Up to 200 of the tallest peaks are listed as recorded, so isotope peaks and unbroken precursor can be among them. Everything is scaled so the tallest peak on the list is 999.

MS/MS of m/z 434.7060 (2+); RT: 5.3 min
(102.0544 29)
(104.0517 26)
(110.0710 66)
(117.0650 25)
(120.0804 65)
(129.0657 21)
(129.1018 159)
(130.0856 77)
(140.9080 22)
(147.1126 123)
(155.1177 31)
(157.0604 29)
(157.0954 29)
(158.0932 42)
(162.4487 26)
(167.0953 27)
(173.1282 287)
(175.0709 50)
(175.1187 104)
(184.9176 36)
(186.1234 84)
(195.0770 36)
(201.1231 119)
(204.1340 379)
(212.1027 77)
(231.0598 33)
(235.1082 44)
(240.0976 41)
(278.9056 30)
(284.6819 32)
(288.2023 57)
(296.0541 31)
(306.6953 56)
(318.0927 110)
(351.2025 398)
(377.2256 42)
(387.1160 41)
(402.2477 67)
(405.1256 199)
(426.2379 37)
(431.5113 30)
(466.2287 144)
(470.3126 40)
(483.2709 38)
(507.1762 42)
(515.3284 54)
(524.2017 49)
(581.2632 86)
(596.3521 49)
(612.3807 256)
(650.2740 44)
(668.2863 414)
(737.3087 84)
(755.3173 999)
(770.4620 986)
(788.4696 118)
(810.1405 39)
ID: ISSDDFGK (very strong, 99%)
Chemical formula: C37H57N9O15
Monoisotopic mass: 867.3974 Da
Mass error: +0.0 ppm
Share of listed intensity explained: 57%
Backbone bonds with an ion: 6 of 7
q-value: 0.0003
Precursor neutral mass: 867.397 Da
Identified fragments: 755.3173 (y7) | 668.2863 (y6) | 351.2025 (y3) | 204.1340 (y2) | 173.1282 (a2) | 405.1256 (int(SSDD)) | 129.1018 (y1-H2O) | 466.2287 (y4) | 147.1126 (y1) | 201.1231 (b2) | 318.0927 (int(SDD)) | 186.1234 (y2-H2O) | 737.3087 (y7-H2O) | 130.0856 (y1-NH3) | 120.0804 (F immonium) | 175.0709 (int(SS)) | 650.2740 (y6-H2O) | 231.0598 (int(DD)) | 157.0604 (int(SS-H2O))

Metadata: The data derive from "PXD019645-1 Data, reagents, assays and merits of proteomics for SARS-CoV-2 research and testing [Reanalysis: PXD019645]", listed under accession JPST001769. The peptides come from proteins digested with trypsin. MS instrument: Orbitrap Fusion Lumos.